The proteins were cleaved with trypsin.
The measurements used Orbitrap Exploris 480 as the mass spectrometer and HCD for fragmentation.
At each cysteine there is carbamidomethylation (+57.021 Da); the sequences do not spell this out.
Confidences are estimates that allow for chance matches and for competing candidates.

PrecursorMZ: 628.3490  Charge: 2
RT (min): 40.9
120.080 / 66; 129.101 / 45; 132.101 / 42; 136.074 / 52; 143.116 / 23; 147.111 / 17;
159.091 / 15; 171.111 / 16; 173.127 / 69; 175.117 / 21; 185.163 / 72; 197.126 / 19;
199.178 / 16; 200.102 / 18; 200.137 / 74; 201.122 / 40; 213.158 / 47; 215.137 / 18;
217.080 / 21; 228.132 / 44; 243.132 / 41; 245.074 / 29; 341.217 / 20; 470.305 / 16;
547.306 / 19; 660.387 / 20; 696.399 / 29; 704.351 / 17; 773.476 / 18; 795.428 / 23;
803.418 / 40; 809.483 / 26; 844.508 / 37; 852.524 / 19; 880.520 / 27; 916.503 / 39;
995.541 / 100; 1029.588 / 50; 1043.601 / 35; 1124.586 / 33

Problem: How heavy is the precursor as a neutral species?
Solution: Neutral mass = 2 × (m/z − 1.00728) = 1254.683 Da.

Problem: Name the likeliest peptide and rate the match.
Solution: SLIRPELADEL
Confidence: secure

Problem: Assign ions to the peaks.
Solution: b9+ 995.541; a2+ 173.127; y1+ 132.101; y2-H2O+ 243.132; b2+ 201.122; b10+ 1124.586; b6+ 696.399; b8+ 880.520; b7+ 809.483; a8+ 852.524; b4+ 470.305

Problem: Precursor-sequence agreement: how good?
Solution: Error +1.2 ppm vs. calculated m/z 628.3483.

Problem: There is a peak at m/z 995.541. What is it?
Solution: At m/z 995.541: b9+, corresponding to the first 9 residues (SLIRPELAD), charge 1+.

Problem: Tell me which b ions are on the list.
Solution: b2, b4, b6, b7, b8, b9 and b10.

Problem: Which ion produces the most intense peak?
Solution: The ion at m/z 995.541 is b9+, corresponding to the first 9 residues (SLIRPELAD), charge 1+.